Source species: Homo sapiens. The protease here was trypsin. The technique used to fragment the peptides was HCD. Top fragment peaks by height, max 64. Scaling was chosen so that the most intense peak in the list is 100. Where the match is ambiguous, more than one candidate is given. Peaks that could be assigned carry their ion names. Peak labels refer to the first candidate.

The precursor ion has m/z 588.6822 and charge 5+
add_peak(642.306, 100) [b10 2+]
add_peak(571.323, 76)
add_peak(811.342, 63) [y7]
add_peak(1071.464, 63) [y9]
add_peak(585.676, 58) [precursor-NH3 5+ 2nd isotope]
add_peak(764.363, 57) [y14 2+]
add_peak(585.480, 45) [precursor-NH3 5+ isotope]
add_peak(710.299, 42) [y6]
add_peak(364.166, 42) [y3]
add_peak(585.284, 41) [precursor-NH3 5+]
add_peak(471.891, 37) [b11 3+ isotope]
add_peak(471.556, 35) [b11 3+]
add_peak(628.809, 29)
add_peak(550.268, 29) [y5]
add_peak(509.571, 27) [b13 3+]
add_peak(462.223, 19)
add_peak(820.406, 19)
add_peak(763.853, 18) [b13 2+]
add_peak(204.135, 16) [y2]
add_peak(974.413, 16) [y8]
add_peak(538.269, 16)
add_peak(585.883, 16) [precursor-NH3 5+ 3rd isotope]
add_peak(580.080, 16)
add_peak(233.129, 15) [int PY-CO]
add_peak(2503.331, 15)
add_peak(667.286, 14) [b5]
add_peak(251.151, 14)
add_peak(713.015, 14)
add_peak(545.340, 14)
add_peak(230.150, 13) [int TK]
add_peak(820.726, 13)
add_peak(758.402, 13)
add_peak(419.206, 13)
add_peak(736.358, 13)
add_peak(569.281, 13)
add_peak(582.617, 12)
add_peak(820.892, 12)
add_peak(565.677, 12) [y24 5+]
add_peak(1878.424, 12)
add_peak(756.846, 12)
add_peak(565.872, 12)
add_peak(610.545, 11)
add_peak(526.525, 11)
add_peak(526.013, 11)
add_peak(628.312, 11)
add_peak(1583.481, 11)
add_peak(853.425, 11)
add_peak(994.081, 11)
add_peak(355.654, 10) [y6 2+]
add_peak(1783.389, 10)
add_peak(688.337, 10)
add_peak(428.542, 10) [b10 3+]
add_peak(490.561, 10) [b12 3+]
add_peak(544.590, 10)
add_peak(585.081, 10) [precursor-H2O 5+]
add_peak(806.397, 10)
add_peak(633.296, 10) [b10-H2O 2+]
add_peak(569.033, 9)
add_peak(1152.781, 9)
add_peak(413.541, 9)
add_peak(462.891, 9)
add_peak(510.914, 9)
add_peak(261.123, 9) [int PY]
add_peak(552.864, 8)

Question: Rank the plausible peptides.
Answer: DRMTYHVRSHEGGITKPYTC(cam)SVC(cam)GK, probability 0.99